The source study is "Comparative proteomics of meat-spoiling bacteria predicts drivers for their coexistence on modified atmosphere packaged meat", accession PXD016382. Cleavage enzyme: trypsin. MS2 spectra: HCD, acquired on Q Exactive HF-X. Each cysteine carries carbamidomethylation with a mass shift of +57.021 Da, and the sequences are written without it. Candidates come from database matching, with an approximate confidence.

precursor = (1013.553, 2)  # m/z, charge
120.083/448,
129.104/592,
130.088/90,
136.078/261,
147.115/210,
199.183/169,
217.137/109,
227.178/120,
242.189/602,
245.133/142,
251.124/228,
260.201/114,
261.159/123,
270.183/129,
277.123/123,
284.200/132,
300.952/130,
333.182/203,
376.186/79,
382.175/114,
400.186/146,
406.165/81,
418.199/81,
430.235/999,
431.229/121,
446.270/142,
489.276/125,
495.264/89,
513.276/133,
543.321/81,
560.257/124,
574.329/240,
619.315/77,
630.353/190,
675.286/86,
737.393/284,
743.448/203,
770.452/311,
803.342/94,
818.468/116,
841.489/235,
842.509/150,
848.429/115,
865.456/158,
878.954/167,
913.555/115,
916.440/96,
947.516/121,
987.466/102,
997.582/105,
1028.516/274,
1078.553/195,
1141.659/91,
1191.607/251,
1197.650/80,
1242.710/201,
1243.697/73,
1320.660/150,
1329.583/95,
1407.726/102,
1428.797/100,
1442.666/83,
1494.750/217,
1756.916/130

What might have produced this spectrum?
1. LIGADQWTDLAVLSIPADK (confidence 90%)

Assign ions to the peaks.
{"129.104": "y(1)-H2O", "130.088": "y(1)-NH3", "147.115": "y(1)", "199.183": "a(2)", "227.178": "b(2)", "284.200": "b(3)", "333.182": "y(3)", "430.235": "y(4)", "543.321": "y(5)", "630.353": "y(6)", "842.509": "y(8)", "913.555": "y(9)", "1141.659": "y(11)", "1242.710": "y(12)", "1428.797": "y(13)"}
Looks chimeric with: TASGTISSEIMEATTVIGEK/2 at m/z 1013.02, with b(5) 418.199, y(4) 446.270, y(8) 818.468, y(9) 947.516, y(10) 1078.553, y(13) 1407.726, y(14) 1494.750